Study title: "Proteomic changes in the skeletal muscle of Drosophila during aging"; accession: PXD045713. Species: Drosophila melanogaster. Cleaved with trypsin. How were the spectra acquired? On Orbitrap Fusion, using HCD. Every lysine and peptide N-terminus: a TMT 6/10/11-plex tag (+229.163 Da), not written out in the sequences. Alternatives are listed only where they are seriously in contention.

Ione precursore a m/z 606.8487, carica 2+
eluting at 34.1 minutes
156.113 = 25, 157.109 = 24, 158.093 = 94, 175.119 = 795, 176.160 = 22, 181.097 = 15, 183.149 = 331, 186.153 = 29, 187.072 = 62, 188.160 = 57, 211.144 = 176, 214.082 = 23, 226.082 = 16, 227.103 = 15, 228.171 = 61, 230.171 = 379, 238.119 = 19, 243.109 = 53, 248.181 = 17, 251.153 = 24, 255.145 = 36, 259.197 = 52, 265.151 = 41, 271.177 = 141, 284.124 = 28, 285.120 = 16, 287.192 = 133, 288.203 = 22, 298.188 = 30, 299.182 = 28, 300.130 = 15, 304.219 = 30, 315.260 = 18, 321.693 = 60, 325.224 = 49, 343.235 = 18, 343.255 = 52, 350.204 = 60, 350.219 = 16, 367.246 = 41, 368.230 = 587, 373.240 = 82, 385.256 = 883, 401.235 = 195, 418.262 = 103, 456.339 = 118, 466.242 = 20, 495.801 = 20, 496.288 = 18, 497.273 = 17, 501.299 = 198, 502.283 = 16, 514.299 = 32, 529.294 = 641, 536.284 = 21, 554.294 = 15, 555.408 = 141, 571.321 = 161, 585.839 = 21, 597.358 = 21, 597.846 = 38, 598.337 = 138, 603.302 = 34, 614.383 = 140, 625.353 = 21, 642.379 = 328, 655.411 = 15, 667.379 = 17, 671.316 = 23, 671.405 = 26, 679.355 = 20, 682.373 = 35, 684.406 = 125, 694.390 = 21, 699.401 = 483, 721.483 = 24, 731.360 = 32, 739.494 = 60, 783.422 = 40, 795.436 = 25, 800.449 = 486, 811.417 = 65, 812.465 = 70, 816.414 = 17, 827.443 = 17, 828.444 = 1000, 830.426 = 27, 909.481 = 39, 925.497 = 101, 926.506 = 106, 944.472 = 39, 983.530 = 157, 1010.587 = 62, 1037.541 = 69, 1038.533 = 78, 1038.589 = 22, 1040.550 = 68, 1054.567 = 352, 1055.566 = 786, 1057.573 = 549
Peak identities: 175.119 -> y1 +R | 288.203 -> y2 +I | 385.256 -> y3 +P | 514.299 -> y4 +E | 571.321 -> y5 +G | 684.406 -> y6 +L | 812.465 -> y7 +Q | 926.506 -> y8 +N | 287.192 -> b1 +G | 401.235 -> b2 +N | 529.294 -> b3 +Q | 642.379 -> b4 +L | 699.401 -> b5 +G | 828.444 -> b6 +E | 925.497 -> b7 +P | 1038.589 -> b8 +I | 157.109 -> y1-H2O | 158.093 -> y1-NH3 | 271.177 -> y2-NH3 | 367.246 -> y3-H2O | 368.230 -> y3-NH3 | 496.288 -> y4-H2O | 497.273 -> y4-NH3 | 554.294 -> y5-NH3 | 667.379 -> y6-NH3 | 795.436 -> y7-NH3 | 909.481 -> y8-NH3 | 625.353 -> b4-NH3 | 682.373 -> b5-NH3 | 811.417 -> b6-NH3 | 259.197 -> a1 | 373.240 -> a2 | 501.299 -> a3 | 614.383 -> a4 | 671.405 -> a5 | 800.449 -> a6 | 1010.587 -> a8 | 597.846 -> precursor-H2O(2+) | 598.337 -> precursor-NH3(2+) | 183.149 -> int(PI-CO) | 187.072 -> int(GE) | 211.144 -> int(PI) | 227.103 -> int(EP) | 243.109 -> int(NQ) | 284.124 -> int(GEP) | 230.171 -> intact tag
ID: GNQLGEPIR, 99%
Modified residues: only the fixed ones
Molecular formula: C49[13C]4H90N15[15N]O16
Precursor mass error: +0.3 ppm
Explained intensity: 70%
Bonds covered: 8 of 8
Protein match: Fumarylacetoacetase (Faa, Q9VZI8)
Observed mass: 1211.683 Da
Stretches of unproven order: none